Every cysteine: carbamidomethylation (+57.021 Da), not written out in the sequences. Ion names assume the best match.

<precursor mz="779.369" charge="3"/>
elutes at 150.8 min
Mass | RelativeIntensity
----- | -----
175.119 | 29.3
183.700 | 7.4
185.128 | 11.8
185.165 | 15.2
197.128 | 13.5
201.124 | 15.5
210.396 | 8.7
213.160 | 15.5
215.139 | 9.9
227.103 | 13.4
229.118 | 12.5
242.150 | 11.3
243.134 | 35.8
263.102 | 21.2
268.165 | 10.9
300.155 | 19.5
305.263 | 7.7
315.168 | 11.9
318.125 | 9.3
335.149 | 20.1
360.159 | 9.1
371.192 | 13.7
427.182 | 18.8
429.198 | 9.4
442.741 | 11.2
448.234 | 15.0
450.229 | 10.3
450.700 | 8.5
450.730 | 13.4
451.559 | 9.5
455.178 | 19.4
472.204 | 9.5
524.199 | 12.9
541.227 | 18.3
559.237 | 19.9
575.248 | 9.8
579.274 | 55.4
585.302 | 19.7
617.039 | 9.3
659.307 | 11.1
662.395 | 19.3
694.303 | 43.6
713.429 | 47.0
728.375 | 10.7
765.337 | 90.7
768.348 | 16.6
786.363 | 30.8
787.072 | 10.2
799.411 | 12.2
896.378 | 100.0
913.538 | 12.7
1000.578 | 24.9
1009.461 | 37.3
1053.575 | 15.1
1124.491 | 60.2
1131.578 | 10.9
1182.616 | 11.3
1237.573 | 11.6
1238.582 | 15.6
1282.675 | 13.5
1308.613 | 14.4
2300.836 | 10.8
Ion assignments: y1 175.119, y2 335.149, y3 448.234, y4 579.274, y5 694.303, y6 765.337, y7 896.378, y8 1009.461, y9 1124.491, y10 1237.573, y11 1308.613, b4 472.204, b5 559.237, b7 786.363, y2-NH3 318.125, b4-NH3 455.178, b5-H2O 541.227, b7-H2O 768.348, int(AL) 185.128, int(LD-CO) 201.124, int(LE-CO) 215.139, int(LD) 229.118, int(QL) 242.150, int(LE) 243.134, int(ALD) 300.155, int(SVQ) 315.168, int(DIM) 360.159, int(QLE) 371.192, int(EALD) 429.198, y10 iso1 1238.582
Leading candidate: QEDVSVQLEALDIMADMLCR
Est. probability: 99%
Theoretical neutral mass: 2335.0858 Da; Intensity explained: 64%; Bond coverage: 14 of 19; Residues the ladder does not order: Q1-V4, V6-Q7, L8-E9

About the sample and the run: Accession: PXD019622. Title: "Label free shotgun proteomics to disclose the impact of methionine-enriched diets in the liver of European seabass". Origin (species): Dicentrarchus labrax. Sample conditions: material: liver; time: 85 days of feeding. Proteins were digested with trypsin. Data were collected on Q Exactive.